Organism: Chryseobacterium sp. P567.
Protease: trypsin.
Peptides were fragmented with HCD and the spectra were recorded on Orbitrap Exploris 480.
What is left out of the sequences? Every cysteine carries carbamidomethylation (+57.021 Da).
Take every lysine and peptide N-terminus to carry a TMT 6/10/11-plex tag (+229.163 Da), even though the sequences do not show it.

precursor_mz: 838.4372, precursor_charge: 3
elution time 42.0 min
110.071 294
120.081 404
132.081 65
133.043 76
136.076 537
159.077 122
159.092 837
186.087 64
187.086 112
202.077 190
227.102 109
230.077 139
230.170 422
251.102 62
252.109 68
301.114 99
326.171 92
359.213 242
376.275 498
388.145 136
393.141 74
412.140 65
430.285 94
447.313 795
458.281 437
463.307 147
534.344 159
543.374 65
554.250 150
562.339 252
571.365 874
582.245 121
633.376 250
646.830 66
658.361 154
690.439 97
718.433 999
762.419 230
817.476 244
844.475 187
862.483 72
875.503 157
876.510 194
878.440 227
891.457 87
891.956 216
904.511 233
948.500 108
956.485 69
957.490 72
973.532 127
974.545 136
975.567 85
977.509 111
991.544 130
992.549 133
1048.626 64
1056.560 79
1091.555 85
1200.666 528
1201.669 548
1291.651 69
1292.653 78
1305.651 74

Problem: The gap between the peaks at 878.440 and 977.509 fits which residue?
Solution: A gap of 99.069 fits valine (V), residue mass 99.068.

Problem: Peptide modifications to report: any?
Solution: No, none to report.

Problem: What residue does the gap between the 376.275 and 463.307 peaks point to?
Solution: Measured gap 87.032 versus residue mass 87.032: a match to serine (S).

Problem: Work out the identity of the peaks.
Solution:
imm. Y: 136.076
imm. W: 159.092
tag ion: 230.170
b1+: 359.213
y1+: 376.275
y2+: 463.307
y3+: 534.344
b4+: 658.361
y5+: 817.476
b6+: 878.440
b7+: 977.509
b8+: 1091.555
b10+: 1305.651

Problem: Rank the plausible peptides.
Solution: ELADYGVNVDIYDPWASK [99%]

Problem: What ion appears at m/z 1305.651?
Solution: The ion b10+ accounts for m/z 1305.651: the first 10 residues (ELADYGVNVD), charge 1+.

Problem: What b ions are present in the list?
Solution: b1, b4, b6, b7, b8 and b10.

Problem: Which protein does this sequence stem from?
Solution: Nucleotide sugar dehydrogenase (EU348_05100, A0A411DJQ3, Chryseobacterium indologenes), residues 350 to 367.